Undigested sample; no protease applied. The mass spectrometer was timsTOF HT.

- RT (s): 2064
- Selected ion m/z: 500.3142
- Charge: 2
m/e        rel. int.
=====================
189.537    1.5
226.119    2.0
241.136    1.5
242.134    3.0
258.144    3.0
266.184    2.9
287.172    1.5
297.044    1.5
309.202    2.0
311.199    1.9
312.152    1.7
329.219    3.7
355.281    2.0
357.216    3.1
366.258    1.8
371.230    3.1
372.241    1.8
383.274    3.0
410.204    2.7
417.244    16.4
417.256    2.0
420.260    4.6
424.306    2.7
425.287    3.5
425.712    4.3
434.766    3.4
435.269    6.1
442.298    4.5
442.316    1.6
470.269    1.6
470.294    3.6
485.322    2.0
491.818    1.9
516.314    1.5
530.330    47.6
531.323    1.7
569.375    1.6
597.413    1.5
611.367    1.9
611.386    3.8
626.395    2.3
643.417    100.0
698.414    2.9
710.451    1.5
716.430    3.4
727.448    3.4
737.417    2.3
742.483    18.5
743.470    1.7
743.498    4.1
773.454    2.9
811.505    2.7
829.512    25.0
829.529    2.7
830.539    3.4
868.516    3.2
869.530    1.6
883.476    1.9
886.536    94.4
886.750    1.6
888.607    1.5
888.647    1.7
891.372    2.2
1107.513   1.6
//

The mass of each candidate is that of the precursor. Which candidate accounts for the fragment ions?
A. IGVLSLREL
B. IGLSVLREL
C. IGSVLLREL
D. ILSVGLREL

C: IGSVLLREL. Matched b and y ions: 7 for A, 9 for B, 11 for C and 7 for D.

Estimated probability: 99%
Marked peaks:
258.144: b3
329.219: a4
357.216: b4
383.274: internal LLR
417.244: y3
434.766: b8 2+
442.298: a5
470.294: b5
530.330: y4
643.417: y5
742.483: y6
811.505: y7-H2O
829.512: y7
868.516: b8
886.536: y8